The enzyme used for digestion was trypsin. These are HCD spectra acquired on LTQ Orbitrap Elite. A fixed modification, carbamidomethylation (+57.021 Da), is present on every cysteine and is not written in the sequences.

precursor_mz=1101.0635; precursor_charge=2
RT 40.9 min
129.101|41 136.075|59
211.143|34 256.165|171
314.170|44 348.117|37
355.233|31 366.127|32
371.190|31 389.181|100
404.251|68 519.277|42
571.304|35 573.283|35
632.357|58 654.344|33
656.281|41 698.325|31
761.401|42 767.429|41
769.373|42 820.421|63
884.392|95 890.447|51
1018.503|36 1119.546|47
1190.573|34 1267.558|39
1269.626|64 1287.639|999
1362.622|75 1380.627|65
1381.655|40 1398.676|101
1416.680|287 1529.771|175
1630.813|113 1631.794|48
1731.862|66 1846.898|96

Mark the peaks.
129.10 (a(2)), 256.17 (b(3)), 314.17 (internal VVD), 355.23 (b(4)), 404.25 (y(4)), 519.28 (y(5)), 571.30 (b(6)), 632.36 (y(6)), 654.34 (b(7)-18), 761.40 (y(7)), 767.43 (b(8)-18), 890.45 (y(8)), 1018.50 (y(9)), 1119.55 (y(10)), 1190.57 (y(11)), 1269.63 (y(12)-18), 1287.64 (y(12)), 1398.68 (y(13)-18), 1416.68 (y(13)), 1529.77 (y(14)), 1630.81 (y(15)), 1731.86 (y(16)), 1846.90 (y(17))

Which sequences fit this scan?
GVVVDTTLEPATQEEIDGTVK (near certain)

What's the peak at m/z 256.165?
That's b(3) at m/z 256.165, in other words the first 3 residues (GVV), charge 1+.

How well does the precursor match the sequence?
The error is +0.6 ppm relative to the theoretical m/z of 1101.0628.

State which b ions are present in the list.
b3, b4 and b6.